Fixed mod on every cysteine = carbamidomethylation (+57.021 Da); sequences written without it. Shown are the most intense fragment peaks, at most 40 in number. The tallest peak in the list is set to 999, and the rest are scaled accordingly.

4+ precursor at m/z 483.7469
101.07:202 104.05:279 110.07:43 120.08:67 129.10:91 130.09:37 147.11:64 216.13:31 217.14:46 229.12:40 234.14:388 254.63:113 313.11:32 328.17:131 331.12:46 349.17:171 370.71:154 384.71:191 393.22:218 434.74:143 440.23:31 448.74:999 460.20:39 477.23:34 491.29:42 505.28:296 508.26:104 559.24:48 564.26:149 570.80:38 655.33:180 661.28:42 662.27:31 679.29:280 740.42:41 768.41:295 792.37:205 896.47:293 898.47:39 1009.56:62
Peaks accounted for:
ion	m/z
imm(Q)	101.07
imm(M)	104.05
imm(H)	110.07
imm(F)	120.08
y1-H2O+	129.10
y1-NH3+	130.09
y1+	147.11
y2-H2O+	216.13
int ID	229.12
y2+	234.14
b4++	254.63
int DSQ-H2O	313.11
b5++	328.17
int DSQ	331.12
y3+	349.17
b6++	384.71
b7-NH3++	440.23
b7++	448.74
y4-NH3+	460.20
y4+	477.23
b8++	505.28
b4+	508.26
y5+	564.26
b9++	570.80
b5+	655.33
y6-H2O+	661.28
y6-NH3+	662.27
y6+	679.29
a6+	740.42
b6+	768.41
y7+	792.37
b7+	896.47
b8+	1009.56
Candidate sequences:
1. HRVDFLQLMIDSQN[+0.9840]SK | 98%
Chemical formula: C83H134N24O27S
Monoisotopic mass: 1930.9571 Da
Error: +0.7 ppm
Matched intensity: 88%
Bond coverage: 12 of 15

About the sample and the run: Source species: Homo sapiens. Recorded for this sample: method: Q Exactive, LC-MS/MS. The proteins underwent trypsin digestion. MS2 fragmentation method: HCD.